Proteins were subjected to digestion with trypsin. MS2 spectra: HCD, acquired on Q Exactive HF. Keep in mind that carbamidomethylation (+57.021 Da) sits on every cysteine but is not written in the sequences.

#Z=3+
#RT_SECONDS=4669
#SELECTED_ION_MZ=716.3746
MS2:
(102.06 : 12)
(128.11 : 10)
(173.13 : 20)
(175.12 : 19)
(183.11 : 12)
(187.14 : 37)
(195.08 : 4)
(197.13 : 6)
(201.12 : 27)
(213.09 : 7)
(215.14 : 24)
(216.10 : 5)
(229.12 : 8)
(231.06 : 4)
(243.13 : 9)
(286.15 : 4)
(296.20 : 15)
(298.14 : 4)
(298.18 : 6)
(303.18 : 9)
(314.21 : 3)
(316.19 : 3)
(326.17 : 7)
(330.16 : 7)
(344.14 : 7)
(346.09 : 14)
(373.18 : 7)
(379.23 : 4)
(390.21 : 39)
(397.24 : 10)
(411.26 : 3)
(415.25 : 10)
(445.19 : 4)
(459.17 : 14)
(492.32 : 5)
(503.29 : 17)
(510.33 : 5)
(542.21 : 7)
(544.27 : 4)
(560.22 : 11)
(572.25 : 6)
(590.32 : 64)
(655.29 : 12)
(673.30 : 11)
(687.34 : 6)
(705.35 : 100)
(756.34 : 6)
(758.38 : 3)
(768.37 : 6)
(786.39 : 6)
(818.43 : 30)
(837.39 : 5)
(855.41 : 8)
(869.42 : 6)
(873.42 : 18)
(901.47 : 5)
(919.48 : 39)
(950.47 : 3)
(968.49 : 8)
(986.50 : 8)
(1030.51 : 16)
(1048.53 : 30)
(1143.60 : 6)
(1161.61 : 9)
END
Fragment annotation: 175.12 is y1 +R, 303.18 is y2 +Q, 390.21 is y3 +S, 503.29 is y4 +L, 590.32 is y5 +S, 705.35 is y6 +D, 818.43 is y7 +L, 919.48 is y8 +T, 1048.53 is y9 +E, 1161.61 is y10 +L, 201.12 is b2 +VT, 314.21 is b3 +I, 415.25 is b4 +T, 873.42 is b8, 986.50 is b9 +L, 286.15 is y2-NH3, 373.18 is y3-NH3, 687.34 is y6-H2O, 901.47 is y8-H2O, 1030.51 is y9-H2O, 1143.60 is y10-H2O, 183.11 is b2-H2O, 296.20 is b3-H2O, 397.24 is b4-H2O, 510.33 is b5-H2O, 855.41 is b8-H2O, 968.49 is b9-H2O, 173.13 is a2, 187.14 is TI-CO internal, 197.13 is TI-H2O internal, 215.14 is TI internal, 216.10 is SQ internal, 229.12 is LD internal, 231.06 is DD internal, 243.13 is LE internal, 298.18 is TIT-H2O internal, 316.19 is TIT internal, 330.16 is TLD internal, 344.14 is LDD internal, 346.09 is DDD internal, 445.19 is TLDD internal, 459.17 is LDDD internal, 102.06 is imm E
Peptide candidates:
1) VTITLDDDLLETLDSLSQR (99%)
Chemical formula: C91H155N23O36
Calculated monoisotopic mass: 2146.1005 Da
Share of listed intensity explained: 84%
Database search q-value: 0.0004
Observed mass: 2146.102 Da
Order taken from the database: V1-T2, L5-D8